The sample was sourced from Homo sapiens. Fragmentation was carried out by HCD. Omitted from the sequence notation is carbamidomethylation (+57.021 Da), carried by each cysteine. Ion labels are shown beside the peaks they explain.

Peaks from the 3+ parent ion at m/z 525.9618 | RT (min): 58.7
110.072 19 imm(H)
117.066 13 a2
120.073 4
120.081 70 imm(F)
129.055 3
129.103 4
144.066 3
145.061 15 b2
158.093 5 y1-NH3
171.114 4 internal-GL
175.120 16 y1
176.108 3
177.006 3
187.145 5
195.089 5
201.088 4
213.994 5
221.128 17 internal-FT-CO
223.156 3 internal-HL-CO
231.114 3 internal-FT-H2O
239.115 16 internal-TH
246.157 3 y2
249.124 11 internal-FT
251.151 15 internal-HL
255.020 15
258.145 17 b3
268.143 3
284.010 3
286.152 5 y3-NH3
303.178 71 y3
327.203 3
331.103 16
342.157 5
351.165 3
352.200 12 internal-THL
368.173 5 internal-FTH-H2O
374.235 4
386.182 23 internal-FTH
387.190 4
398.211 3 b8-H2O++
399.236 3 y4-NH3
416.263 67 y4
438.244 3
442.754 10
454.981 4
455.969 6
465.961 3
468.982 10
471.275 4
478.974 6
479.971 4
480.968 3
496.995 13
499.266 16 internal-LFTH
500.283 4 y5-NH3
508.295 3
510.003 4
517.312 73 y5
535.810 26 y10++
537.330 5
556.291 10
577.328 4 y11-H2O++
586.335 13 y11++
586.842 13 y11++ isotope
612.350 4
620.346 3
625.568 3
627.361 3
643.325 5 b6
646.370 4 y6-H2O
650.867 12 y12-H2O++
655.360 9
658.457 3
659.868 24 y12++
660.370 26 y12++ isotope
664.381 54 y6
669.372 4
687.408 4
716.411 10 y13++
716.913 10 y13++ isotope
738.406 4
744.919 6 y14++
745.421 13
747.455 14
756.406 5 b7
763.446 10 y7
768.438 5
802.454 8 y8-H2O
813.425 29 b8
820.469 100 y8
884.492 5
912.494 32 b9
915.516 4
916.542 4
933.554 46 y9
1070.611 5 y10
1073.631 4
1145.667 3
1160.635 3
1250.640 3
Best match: SGLFTHLGVFTLGAR
Probability: 99%
Calculated monoisotopic mass: 1574.8569 Da
Mass error: +4.2 ppm
Matched intensity: 78%
Bonds covered: 14 of 14
Source protein: Endoplasmic reticulum mannosyl-oligosaccharide 1,2-alpha-mannosidase (MAN1B1, Q9UKM7)
Protein positions: 447-461
Stretches of unproven order: none